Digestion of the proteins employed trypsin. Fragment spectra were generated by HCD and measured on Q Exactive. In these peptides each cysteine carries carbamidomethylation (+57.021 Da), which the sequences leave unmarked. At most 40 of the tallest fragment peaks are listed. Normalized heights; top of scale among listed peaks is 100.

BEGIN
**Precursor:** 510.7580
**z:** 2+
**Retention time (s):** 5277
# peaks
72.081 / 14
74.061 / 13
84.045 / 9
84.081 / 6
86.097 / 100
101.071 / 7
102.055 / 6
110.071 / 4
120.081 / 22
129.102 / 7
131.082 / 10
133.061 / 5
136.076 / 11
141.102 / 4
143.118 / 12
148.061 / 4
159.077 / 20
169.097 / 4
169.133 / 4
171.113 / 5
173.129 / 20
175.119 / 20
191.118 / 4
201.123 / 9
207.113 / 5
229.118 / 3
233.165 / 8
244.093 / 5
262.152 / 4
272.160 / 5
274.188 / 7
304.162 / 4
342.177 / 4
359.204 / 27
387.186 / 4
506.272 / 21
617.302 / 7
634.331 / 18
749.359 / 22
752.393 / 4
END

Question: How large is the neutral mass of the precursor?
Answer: Neutral mass = 2 × (m/z − 1.00728) = 1019.501 Da.

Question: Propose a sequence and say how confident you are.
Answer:
* TGLDQFPSR, probability 0.99

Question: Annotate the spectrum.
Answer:
m/z 74.061: a1
m/z 84.045: immonium Q-NH3
m/z 86.097: immonium L/I
m/z 101.071: immonium Q
m/z 120.081: immonium F
m/z 131.082: a2
m/z 143.118: GL-CO internal
m/z 159.077: b2
m/z 171.113: GL internal
m/z 175.119: y1
m/z 201.123: LD-CO internal
m/z 229.118: LD internal
m/z 244.093: DQ internal
m/z 262.152: y2
m/z 272.160: b3
m/z 342.177: y3-NH3
m/z 359.204: y3
m/z 387.186: b4
m/z 506.272: y4
m/z 617.302: y5-NH3
m/z 634.331: y5
m/z 749.359: y6

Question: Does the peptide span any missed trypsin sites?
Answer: No site was missed.

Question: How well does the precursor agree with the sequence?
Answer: We calculate m/z 510.7591, so the error is -2.1 ppm.